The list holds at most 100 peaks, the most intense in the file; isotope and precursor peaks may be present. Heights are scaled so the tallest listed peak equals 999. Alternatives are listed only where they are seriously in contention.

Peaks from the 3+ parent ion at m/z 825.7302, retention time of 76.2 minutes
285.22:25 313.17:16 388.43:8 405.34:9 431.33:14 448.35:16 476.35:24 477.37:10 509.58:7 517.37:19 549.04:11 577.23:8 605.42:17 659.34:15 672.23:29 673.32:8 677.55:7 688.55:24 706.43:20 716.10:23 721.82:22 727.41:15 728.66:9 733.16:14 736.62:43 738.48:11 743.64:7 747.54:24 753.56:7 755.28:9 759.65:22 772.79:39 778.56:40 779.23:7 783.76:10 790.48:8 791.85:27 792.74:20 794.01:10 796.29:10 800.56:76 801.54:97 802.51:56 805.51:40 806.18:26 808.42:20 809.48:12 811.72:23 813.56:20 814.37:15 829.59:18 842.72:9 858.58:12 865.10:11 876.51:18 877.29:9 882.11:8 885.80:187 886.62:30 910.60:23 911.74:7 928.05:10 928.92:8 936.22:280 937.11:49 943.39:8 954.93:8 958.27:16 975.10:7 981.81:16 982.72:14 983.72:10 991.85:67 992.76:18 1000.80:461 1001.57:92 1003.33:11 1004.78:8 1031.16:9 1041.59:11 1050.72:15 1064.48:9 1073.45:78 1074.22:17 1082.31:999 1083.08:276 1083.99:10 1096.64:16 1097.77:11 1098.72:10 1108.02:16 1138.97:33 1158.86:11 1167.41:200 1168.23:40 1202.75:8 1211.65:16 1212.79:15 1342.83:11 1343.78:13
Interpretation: AAGLYETIGQEMDDAYMVELKK
Certainty: confident
Alternative assignments: none in contention
Chemical formula: C108H171N25O37S2 | Calculated monoisotopic mass: 2474.1709 Da | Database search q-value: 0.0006 | From protein: Phosphoglucomutase (SAMN02745229_04039, A0A1M6G7G0) | Protein positions: 198-219 | Organism: Butyrivibrio fibrisolvens
Annotation:
m/z 285.22: a4
m/z 476.35: b5
m/z 477.37: b5 13C
m/z 706.43: b7
m/z 721.82: y18³⁺
m/z 736.62: y12²⁺
m/z 747.54: y6
m/z 759.65: y19³⁺
m/z 778.56: y20³⁺
m/z 800.56: y13²⁺
m/z 801.54: b8-H2O
m/z 802.51: b8-H2O 13C
m/z 885.80: y15²⁺
m/z 910.60: y7
m/z 911.74: y7 13C
m/z 936.22: y16²⁺
m/z 1000.80: y17²⁺
m/z 1082.31: y18²⁺
m/z 1167.41: y20²⁺

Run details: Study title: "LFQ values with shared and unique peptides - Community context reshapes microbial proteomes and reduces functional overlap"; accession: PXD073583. Peptides were produced with trypsin as the protease. Ion dissociation was performed by CID. Expect fragment mass errors of up to 0.5 m/z.